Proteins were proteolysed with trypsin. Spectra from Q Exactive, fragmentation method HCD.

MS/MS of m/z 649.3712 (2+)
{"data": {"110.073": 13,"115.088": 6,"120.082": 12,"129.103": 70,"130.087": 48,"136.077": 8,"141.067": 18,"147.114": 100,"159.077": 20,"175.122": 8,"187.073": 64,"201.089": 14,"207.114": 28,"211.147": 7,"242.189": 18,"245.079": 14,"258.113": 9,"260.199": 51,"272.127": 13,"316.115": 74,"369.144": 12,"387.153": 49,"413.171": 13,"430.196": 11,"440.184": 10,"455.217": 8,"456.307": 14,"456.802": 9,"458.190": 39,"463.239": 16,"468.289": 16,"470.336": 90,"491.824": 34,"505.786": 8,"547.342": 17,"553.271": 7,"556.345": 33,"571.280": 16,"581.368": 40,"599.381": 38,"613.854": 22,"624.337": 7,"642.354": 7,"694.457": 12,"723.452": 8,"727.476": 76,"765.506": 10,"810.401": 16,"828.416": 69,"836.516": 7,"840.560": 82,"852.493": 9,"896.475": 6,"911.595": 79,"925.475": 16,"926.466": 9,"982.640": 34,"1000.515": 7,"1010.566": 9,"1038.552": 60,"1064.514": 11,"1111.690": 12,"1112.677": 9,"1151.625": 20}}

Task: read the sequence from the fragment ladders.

For precursor m/z 649.3712 and charge 2+: neutral mass 1296.728 Da.

The y-ion series, read from the C-terminus, with a start of 19.018 (water plus a proton):
y1 147.114: +128.096 = K
y2 260.199: +113.085 = L/I
y4 470.336: +210.137 = a gap consistent with L/I + P
y5 599.381: +129.045 = E
y6 727.476: +128.095 = K
y7 840.560: +113.084 = L/I
y8 911.595: +71.035 = A
y9 982.640: +71.045 = A
y10 1111.690: +129.050 = E
Gap from the last y ion to MH+: 186.05 = a gap consistent with A + D, or E + G

b series, N-terminal residue first, counted from a proton (1.007):
b? 187.073: +186.066 = a gap consistent with W, or A + D, or E + G
b? 316.115: +129.042 = E
b? 387.153: +71.038 = A
b? 458.190: +71.037 = A
b? 571.280: +113.090 = L/I
b? 828.416: +257.136 = a gap consistent with A + W, or E + K, or R + T
b? 925.475: +97.059 = P
b? 1038.552: +113.077 = L/I
b? 1151.625: +113.073 = L/I
Last b -> MH+ - H2O (whole peptide): 128.10 = K

These steps get as far as <gap 186.066>EAALKEPLLK, leaving the gaps open. L is written for L/I.

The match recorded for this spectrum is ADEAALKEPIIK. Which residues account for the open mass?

AD accounts for the 186.066 gap (calc. 186.064).
Its calculated mass is 1296.729 Da, and the precursor gives 1296.728.

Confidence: very high
Annotated peaks: y1 (147.11), y4 (470.34), y7 (840.56), y8 (911.60), y6 (727.48), b3 (316.12), y1-H2O (129.10), b8 (828.42), b2 (187.07), b10 (1038.55), y2 (260.20), b4 (387.15), y1-NH3 (130.09), y5-H2O (581.37), b5 (458.19), y5 (599.38), y9 (982.64), y9++ (491.82), y10++ (556.35), y11++ (613.85), a2 (159.08), b11 (1151.63), y2-H2O (242.19), y10-H2O++ (547.34), b9++ (463.24), b6 (571.28), b9 (925.48), b8-H2O (810.40), int(EA) (201.09), int(DE) (245.08), y8++ (456.31), int(EAA) (272.13), b4-H2O (369.14), y10 (1111.69), a5 (430.20), b5-H2O (440.18), a10 (1010.57), int(PI) (211.15), b6-H2O (553.27)